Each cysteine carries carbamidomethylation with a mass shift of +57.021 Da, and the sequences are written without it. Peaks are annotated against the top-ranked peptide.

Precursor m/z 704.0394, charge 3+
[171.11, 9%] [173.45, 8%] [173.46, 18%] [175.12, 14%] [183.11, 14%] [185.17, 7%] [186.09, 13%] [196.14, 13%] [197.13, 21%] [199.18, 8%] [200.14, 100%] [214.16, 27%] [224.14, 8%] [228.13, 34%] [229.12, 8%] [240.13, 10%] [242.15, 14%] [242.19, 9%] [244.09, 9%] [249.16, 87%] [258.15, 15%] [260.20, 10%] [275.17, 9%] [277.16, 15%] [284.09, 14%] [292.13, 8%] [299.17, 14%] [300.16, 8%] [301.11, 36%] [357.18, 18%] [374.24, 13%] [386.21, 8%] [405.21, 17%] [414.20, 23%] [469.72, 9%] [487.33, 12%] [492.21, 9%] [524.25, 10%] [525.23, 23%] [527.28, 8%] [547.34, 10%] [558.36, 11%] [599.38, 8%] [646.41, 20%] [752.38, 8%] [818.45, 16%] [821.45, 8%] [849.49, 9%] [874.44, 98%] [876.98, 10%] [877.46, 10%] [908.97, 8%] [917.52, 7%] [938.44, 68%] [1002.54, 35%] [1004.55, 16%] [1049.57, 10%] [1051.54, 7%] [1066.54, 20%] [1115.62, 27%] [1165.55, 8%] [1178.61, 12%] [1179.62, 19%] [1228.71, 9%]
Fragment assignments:
- y1, 175.12
- y7, 938.44
- y7++, 469.72
- y8, 1066.54
- y9, 1179.62
- b2, 277.16
- b3, 405.21
- y7-CH4SO, 874.44
- y8-CH4SO, 1002.54
- y9-CH4SO, 1115.62
- y10-CH4SO, 1228.71
- y15-NH3++, 908.97
- a2, 249.16
- int(QLG), 299.17
- int(GQD), 301.11
- int(LGQD), 414.20
Best hit: YIQLGQDIIKPYNEM(+15.99)IR
Match confidence: good
Modifications: oxidation on M15; Precursor error: +1.7 ppm; Matched intensity: 43%; Bond coverage: 6 of 16; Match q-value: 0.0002; Order not fixed by the main ion series: Y1-I2, L4-I8, P11-I16
Another precursor seems to contribute: NIEAEYQALVQK (2+), giving b2 228.13, y2 275.17, b3 357.18, y3 374.24, y4 487.33, y5 558.36, y7 849.49, y9 1049.57, y10 1178.61

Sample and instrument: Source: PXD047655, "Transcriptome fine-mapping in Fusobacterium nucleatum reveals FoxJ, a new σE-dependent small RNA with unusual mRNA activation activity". In terms of species, the sample is from Fusobacterium nucleatum subsp. nucleatum ATCC 23726. The sample was digested using trypsin. Recorded with HCD fragmentation (instrument: Orbitrap Fusion).